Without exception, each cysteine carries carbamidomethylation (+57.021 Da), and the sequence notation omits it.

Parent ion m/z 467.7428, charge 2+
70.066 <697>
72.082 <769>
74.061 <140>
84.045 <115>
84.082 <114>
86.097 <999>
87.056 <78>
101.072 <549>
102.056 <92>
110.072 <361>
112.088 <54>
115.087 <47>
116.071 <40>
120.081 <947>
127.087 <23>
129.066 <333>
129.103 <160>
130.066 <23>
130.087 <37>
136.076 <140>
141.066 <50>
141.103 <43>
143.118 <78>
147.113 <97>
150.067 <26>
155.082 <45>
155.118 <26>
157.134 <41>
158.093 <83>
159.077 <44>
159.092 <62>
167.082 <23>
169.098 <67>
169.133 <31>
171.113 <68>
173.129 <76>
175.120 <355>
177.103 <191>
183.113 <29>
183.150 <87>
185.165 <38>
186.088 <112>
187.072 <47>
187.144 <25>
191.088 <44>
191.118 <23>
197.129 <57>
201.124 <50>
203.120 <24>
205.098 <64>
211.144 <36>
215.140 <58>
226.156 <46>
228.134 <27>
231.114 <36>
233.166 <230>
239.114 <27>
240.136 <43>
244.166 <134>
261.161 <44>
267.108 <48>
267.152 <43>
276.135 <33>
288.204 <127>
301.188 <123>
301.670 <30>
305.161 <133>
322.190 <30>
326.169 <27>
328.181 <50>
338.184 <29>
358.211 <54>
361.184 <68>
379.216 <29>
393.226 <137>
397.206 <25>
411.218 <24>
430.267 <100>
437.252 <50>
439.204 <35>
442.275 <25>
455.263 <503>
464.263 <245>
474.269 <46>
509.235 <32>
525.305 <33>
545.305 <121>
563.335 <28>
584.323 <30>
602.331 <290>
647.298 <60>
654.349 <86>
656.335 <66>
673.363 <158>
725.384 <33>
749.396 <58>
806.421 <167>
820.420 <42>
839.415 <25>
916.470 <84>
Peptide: GAGFFPGGPK, secure, 99%
Modified residues: none
Chemical formula: C45H63N11O11
Calculated mass: 933.4709 Da
Precursor mass error: +0.2 ppm
Matched intensity: 39%
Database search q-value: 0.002
Protein's organism: Streptomyces rimosus
Observed mass: 933.471 Da
Marked peaks: y1 = 147.113, y2 = 244.166, y3 = 301.188, y4 = 358.211, y5 = 455.263, y5++ = 228.134, y6 = 602.331, y6++ = 301.670, y7 = 749.396, y8 = 806.421, b2 = 129.066, b3 = 186.088, y1-H2O = 129.103, y1-NH3 = 130.087, y2-H2O = 226.156, a2 = 101.072, a3 = 158.093, internal-AGF = 276.135, imm(P) = 70.066, imm(K-NH3) = 84.082, imm(F) = 120.081

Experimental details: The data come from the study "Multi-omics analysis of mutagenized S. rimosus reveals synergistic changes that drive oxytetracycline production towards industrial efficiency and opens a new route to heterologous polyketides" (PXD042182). Biological source: Streptomyces rimosus subsp. rimosus. The sample: material: cells. The protein sample was treated with trypsin for digestion. The mass spectrometer was Q Exactive HF. Charge deconvolution was applied to those fragments whose charge was readable.